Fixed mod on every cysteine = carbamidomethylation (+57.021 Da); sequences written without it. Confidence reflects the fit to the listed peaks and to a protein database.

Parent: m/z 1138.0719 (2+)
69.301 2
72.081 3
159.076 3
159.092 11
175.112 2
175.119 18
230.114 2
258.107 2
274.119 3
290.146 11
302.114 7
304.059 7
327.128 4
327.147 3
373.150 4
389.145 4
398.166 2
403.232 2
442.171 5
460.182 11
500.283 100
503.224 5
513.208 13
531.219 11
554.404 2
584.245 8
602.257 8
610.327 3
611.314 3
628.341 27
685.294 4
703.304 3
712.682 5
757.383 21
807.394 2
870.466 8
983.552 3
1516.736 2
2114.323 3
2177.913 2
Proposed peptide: ASWDAATNTFNLIIEQPIDR
Posterior probability: 0.99
Formula: C101H155N27O33; Calculated monoisotopic mass: 2274.1281 Da; Error: +0.5 ppm; Share of listed intensity explained: 89%; Bond coverage: 13 of 19; From protein: Probable phosphatase HAD1 (HAD1, J9VX38); Position in protein: 274-293; Taxon: Cryptococcus neoformans; Measured neutral mass: 2274.129 Da; Order not shown by the fragments: A1-S2, W3-D4, N8-L12
Annotated peaks:
- 159.076: b2
- 159.092: W immonium
- 175.119: y1
- 230.114: EQ-28 internal
- 258.107: EQ internal
- 274.119: SW internal
- 290.146: y2
- 302.114: WD internal
- 327.147: b3-18
- 373.150: WDA internal
- 389.145: SWD internal
- 403.232: y3
- 442.171: b4-18
- 460.182: b4
- 500.283: y4
- 503.224: a5
- 513.208: b5-18
- 531.219: b5
- 584.245: b6-18
- 602.257: b6
- 610.327: y5-18
- 611.314: y5-17
- 628.341: y5
- 685.294: b7-18
- 703.304: b7
- 757.383: y6
- 870.466: y7
- 983.552: y8

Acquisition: The sample derives from Cryptococcus neoformans VNI. Sample conditions: strain: clinical isolate 2807 (VNI); material: cytoplasmic protein extract of yeast cells; medium: minimal medium. Protease: trypsin. Run on Q Exactive HF.